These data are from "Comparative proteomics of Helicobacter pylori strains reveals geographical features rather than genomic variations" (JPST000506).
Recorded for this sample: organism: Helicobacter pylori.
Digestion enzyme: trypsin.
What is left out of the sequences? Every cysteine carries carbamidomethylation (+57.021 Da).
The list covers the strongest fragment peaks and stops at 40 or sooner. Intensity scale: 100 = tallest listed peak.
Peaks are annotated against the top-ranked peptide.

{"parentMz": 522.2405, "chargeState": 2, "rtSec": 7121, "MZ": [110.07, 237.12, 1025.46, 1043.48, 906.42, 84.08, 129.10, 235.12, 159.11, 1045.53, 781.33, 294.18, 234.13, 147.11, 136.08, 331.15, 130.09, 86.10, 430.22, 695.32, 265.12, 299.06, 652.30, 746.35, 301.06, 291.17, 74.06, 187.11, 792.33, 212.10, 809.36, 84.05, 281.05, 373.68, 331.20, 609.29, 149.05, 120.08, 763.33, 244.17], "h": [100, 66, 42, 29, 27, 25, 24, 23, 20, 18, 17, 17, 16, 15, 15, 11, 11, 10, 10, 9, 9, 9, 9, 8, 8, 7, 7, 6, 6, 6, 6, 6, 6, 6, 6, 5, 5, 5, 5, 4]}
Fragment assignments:
84.08  immonium K-NH3
110.07  immonium H
129.10  y1-H2O
130.09  y1-NH3
147.11  y1
235.12  b2
291.17  y3
331.15  b3-H2O
695.32  y6
792.33  b7-H2O
809.36  y7
906.42  y8
1043.48  prec
Possible peptides:
  HPNWSMGSK 99%
Modifications: none | Elemental formula: C45H66N14O13S | Theoretical neutral mass: 1042.4654 Da | Mass error: +1.0 ppm | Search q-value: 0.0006 | Protein's organism: Helicobacter pylori | Measured neutral mass: 1042.466 Da | Stretches of unproven order: W4-M6, G7-S8